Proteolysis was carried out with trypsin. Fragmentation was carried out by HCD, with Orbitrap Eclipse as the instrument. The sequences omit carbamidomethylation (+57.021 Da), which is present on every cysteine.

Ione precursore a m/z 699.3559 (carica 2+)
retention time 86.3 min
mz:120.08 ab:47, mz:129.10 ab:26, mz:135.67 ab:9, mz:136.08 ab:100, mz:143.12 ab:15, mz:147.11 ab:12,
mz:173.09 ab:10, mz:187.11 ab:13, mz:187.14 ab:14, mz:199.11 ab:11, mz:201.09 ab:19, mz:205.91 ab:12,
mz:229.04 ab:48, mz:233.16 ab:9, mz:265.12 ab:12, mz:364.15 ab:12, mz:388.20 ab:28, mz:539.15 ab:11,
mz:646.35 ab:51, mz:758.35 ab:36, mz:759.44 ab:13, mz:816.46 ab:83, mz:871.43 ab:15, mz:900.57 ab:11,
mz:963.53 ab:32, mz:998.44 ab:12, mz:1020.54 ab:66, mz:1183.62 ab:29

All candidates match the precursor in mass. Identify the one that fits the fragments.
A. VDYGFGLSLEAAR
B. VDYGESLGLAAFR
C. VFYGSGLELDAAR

A, i.e. VDYGFGLSLEAAR. b and y ions that find a matching peak: 6 for A, 3 for B and 0 for C.

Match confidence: 99%
Matched peaks: imm(F) at 120.08; imm(Y) at 136.08; EA-CO internal at 173.09; a2 at 187.11; EA internal at 201.09; y6 at 646.35; y7 at 759.44; y8 at 816.46; y9 at 963.53; y10 at 1020.54; y11 at 1183.62